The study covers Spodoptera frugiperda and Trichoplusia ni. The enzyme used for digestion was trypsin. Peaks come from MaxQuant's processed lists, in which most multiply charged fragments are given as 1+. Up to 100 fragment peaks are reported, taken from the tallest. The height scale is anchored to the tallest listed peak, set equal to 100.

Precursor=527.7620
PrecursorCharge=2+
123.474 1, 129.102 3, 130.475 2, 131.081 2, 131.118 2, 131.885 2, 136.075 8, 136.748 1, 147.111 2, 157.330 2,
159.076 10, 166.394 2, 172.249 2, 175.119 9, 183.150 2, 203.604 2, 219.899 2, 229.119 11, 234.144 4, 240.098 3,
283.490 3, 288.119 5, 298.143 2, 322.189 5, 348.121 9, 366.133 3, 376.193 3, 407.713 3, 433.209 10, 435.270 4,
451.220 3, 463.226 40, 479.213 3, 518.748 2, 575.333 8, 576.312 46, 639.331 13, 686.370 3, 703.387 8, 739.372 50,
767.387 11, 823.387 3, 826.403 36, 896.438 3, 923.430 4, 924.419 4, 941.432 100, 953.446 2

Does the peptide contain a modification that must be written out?
Yes. On the peptide: deamidation on N2.

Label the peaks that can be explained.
{"136.075": "immonium Y", "175.119": "y1", "229.119": "b2", "298.143": "b3-18", "376.193": "y3", "451.220": "a4", "463.226": "y4", "479.213": "b4", "576.312": "y5", "739.372": "y6", "826.403": "y7", "941.432": "y8"}

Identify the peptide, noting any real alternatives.
  LN[Deamidated]SYLSNSR [high, 99%]

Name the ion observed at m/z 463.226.
The annotation at m/z 463.226 is y4, which stands for the last 4 residues (SNSR), charge 1+.